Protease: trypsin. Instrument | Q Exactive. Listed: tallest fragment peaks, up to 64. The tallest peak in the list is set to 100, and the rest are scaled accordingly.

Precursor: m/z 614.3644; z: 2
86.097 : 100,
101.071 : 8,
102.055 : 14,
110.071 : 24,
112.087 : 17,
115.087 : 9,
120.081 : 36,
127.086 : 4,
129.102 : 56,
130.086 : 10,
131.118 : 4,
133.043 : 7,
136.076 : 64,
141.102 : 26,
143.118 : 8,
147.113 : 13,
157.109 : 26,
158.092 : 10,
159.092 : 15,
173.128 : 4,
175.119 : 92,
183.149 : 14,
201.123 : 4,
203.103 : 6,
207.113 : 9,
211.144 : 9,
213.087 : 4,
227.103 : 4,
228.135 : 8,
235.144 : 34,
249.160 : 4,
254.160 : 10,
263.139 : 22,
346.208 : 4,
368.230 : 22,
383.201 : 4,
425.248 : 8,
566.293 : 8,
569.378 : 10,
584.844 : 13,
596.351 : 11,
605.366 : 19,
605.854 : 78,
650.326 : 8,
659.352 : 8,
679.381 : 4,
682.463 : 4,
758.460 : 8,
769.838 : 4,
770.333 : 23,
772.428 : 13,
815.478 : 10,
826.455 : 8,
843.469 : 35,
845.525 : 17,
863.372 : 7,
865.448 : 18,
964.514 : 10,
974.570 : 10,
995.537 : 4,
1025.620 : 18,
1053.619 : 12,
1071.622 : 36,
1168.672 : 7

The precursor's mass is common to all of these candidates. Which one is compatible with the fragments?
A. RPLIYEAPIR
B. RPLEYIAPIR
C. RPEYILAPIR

C

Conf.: 99%
Peak assignments: 86.097 imm L/I; 102.055 imm E; 112.087 imm R-NH3; 136.076 imm Y; 157.109 y1-H2O; 158.092 y1-NH3; 175.119 y1; 183.149 int(PI-CO); 211.144 int(PI); 227.103 int(PE); 254.160 b2; 368.230 y3-NH3; 383.201 b3; 569.378 y5; 605.366 precursor-H2O++; 605.854 precursor-NH3++; 659.352 b5; 682.463 y6; 772.428 b6; 815.478 a7; 826.455 b7-NH3; 843.469 b7; 845.525 y7; 974.570 y8; 1025.620 a9; 1053.619 b9; 1071.622 y9